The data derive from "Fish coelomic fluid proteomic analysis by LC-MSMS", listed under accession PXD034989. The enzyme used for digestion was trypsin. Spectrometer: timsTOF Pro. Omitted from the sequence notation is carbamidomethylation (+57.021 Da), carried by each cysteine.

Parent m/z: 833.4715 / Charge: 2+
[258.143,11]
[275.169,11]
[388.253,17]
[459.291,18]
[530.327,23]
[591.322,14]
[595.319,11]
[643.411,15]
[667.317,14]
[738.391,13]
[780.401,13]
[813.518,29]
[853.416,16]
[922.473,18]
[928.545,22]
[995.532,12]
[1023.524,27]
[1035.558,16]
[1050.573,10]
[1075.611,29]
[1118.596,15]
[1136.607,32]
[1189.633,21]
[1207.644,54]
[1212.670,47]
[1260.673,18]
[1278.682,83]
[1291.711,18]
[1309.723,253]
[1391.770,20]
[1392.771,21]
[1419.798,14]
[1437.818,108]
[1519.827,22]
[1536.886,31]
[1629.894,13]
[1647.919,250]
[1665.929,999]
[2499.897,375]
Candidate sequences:
1) EVKPHFDGIIAAIQK | 99%
Cleavages seen: 13 of 14; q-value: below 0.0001; From protein: Apolipoprotein A-I-2-like (LOC113058252, A0A6P6LEJ7); Residues: 238-252; Stretches of unproven order: G8-I9
Labelled peaks:
[258.143,11] y2-NH3
[275.169,11] y2
[388.253,17] y3
[459.291,18] y4
[530.327,23] y5
[591.322,14] b5
[595.319,11] b11-H2O++
[643.411,15] y6
[667.317,14] internal PHFDGI
[738.391,13] b6
[780.401,13] none
[813.518,29] y8
[853.416,16] b7
[922.473,18] none
[928.545,22] y9
[995.532,12] a9
[1023.524,27] b9
[1035.558,16] none
[1050.573,10] none
[1075.611,29] y10
[1118.596,15] b10-H2O
[1136.607,32] b10
[1189.633,21] b11-H2O
[1207.644,54] b11
[1212.670,47] y11
[1260.673,18] b12-H2O
[1278.682,83] b12
[1291.711,18] y12-H2O
[1309.723,253] y12
[1391.770,20] b13
[1392.771,21] b13 isotope
[1419.798,14] y13-H2O
[1437.818,108] y13
[1519.827,22] b14
[1536.886,31] y14
[1629.894,13] none
[1647.919,250] none
[1665.929,999] precursor
[2499.897,375] none